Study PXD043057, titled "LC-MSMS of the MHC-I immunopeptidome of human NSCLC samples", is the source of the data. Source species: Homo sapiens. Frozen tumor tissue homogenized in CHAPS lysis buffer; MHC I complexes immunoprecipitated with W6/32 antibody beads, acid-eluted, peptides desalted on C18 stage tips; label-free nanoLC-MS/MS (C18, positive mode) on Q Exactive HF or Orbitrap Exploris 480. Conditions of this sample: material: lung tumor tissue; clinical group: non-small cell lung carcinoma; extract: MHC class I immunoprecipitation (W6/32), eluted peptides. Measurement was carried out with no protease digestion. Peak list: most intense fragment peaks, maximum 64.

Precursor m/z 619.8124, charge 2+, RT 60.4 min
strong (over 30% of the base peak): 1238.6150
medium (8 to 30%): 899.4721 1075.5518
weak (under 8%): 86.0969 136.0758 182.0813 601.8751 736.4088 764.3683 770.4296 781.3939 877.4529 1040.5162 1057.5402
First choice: (pyro)-QLDERRLYY (confidence 0.99)
PTMs: cyclisation to pyroglutamate on the N-terminus; Precursor mass error: +0.9 ppm; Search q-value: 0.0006; Measured neutral mass: 1237.610 Da
Assigned peaks:
immonium L/I: 86.0969
immonium Y: 136.0758
y1: 182.0813
b6-NH3: 764.3683
y5: 770.4296
b6: 781.3939
b7-NH3: 877.4529
y6: 899.4721
b8-NH3: 1040.5162
b8: 1057.5402
p: 1238.6150